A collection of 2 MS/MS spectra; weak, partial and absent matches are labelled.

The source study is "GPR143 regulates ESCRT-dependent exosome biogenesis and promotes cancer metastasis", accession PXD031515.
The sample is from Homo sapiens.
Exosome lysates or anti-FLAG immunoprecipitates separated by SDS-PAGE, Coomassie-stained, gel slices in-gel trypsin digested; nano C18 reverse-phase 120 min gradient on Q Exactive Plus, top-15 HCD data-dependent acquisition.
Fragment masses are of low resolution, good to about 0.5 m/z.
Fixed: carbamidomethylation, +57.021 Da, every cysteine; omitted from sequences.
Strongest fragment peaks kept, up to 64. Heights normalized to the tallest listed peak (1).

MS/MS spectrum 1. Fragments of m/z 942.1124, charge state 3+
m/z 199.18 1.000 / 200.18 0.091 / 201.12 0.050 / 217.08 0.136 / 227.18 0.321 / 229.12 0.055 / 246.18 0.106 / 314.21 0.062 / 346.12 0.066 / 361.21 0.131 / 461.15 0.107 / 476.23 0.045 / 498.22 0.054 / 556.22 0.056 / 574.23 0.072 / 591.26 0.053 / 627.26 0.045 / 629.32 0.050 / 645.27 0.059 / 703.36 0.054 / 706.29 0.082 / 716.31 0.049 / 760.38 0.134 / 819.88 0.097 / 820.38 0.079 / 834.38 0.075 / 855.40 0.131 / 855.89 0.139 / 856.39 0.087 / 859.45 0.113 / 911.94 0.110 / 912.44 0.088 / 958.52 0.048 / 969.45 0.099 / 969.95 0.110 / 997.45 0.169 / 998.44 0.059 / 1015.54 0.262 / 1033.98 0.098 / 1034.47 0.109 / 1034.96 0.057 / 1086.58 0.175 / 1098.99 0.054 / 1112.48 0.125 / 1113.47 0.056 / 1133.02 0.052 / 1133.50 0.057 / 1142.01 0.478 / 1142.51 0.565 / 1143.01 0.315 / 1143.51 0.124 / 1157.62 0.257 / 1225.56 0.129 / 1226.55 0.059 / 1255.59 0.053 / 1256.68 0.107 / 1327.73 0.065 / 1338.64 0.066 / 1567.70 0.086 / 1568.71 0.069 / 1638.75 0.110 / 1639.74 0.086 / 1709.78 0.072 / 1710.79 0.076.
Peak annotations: none made
Candidate sequences: none found
Measured neutral mass: 2823.315 Da

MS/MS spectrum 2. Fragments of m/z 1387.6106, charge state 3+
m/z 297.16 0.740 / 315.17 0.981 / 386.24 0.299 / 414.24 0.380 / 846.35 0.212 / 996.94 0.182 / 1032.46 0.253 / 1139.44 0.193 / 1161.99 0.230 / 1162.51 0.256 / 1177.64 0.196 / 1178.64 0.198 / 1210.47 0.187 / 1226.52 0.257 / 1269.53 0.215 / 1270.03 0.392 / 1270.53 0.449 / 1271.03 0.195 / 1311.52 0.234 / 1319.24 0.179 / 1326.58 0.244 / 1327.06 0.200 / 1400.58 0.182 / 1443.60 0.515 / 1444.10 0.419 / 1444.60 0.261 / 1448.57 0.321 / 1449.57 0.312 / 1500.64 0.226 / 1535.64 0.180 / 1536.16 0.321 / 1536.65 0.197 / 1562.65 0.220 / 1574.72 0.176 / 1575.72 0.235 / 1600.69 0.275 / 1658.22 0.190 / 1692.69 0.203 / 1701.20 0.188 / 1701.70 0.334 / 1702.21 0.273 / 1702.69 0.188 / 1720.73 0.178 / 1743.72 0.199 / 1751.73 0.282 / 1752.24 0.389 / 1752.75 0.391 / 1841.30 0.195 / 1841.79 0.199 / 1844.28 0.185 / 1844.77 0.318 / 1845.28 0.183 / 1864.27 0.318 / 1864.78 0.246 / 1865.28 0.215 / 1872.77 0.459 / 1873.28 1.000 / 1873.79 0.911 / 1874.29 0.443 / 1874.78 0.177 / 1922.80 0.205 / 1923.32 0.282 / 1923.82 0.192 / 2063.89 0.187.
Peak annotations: none made
Candidate sequences: none found
Measured neutral mass: 4159.810 Da